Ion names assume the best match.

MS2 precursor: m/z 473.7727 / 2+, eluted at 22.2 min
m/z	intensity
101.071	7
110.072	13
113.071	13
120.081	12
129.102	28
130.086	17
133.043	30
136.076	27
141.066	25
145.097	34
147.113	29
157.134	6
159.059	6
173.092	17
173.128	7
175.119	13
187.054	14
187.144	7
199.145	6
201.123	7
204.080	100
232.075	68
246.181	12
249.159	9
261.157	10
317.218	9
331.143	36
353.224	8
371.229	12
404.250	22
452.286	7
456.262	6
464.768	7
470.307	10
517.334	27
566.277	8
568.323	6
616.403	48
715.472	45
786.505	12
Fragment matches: 147.113 -> y1 +K, 246.181 -> y2 +V, 317.218 -> y3 +A, 404.250 -> y4 +S, 517.334 -> y5 +L, 616.403 -> y6 +V, 715.472 -> y7 +V, 786.505 -> y8 +A, 232.075 -> b2 +C[+57.0215]A, 331.143 -> b3 +V, 129.102 -> y1-H2O, 130.086 -> y1-NH3, 133.043 -> a1, 204.080 -> a2, 464.768 -> precursor-H2O++, 173.128 -> LS-CO internal, 199.145 -> VV internal, 201.123 -> LS internal, 371.229 -> VLSA internal
Best candidate: C[+57.0215]AVVLSAVK (confidence 99%)
Molecular formula: C41H75N11O12S | Monoisotopic mass: 945.5317 Da | Bonds covered: 8 of 8 | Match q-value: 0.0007 | Measured neutral mass: 945.531 Da | Order not shown by the fragments: none

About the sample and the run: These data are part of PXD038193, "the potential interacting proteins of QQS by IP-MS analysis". The sample material stems from Arabidopsis thaliana. The proteins underwent trypsin digestion. How were the spectra acquired? On LTQ, using HCD.